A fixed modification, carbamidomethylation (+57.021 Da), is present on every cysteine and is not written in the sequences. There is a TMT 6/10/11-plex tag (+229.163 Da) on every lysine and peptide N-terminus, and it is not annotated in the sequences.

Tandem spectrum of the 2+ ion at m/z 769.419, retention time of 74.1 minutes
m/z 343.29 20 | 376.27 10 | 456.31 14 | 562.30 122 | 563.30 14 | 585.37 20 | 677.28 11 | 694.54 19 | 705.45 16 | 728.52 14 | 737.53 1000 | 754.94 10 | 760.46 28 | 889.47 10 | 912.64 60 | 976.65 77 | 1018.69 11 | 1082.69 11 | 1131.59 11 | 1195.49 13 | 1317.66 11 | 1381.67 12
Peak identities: y1 at 376.27 | y2 at 562.30 | b1 at 343.29 | b2 at 456.31 | b3 at 585.37 | b6 at 976.65 | prec-H2O^2 at 760.46 | y2 M+1 at 563.30
Best candidate: LIEM[Oxidation]EDWK
Est. probability: 0.99
Mods: oxidation on M4
Molecular formula: C64[13C]8H114N12[15N]2O20S
Calculated mass: 1536.8264 Da
Explained intensity: 20%
Measured neutral mass: 1536.823 Da
Specificity: one end was not made by the enzyme
Residues whose order the peaks leave open: M4-D6

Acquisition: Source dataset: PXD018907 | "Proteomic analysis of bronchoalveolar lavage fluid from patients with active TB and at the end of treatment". Material from Homo sapiens was analysed. Exploratory study of the host proteome in bronchoalveolar lavage fluid supernatant from tuberculosis patients, comparing active pretreatment TB cases with clinically cured patients at the end of standard 6-month therapy (one of whom later relapsed). All ten patient samples were multiplexed in a single TMT 10-plex set and fractionated into 10 fractions before LC-MS. Experimental condition: material: bronchoalveolar lavage fluid supernatant; mixed groups: active TB pretreatment and end of treatment in one TMT set; extract: albumin and IgG depleted, C18 StageTip fractionated peptides; fraction: fraction 4. For digestion, trypsin was used. Instrument and fragmentation method: Orbitrap Fusion Lumos, CID. MS2 resolution: low (0.5 m/z tolerance).